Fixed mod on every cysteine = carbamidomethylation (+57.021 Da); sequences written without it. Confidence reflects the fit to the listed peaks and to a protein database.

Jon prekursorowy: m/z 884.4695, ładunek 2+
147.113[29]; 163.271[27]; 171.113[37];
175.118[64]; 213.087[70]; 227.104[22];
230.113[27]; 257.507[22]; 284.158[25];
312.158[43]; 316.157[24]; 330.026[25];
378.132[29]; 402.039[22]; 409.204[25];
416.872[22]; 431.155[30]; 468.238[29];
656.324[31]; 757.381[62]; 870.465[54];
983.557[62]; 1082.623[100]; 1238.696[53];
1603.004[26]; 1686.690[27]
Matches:
1) MSPDVGVVLLTGNGPSPK | 0.90
Formula: C77H130N20O25S | Theoretical neutral mass: 1766.9237 Da | Precursor mass error: +0.4 ppm | Explained intensity: 53% | Bond coverage: 8 of 17 | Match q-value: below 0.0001 | Organism: Mycobacterium tuberculosis | Order not shown by the fragments: M1-D4, G6-V7, G12-P17
Peak identities:
147.113: y1+
213.087: internal PD
431.155: b4+
468.238: y5-NH3+
656.324: y7+
757.381: y8+
870.465: y9+
983.557: y10+
1082.623: y11+
1238.696: y13+

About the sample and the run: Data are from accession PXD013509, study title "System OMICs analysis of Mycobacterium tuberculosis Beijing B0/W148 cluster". The biological source of the sample is Mycobacterium tuberculosis. Recorded for this sample: material: cells; medium: Middlebrook 7H9 with OADC; extract: whole-cell lysate, in-gel trypsin digest. Cleaved with trypsin. Spectra were acquired on Q Exactive.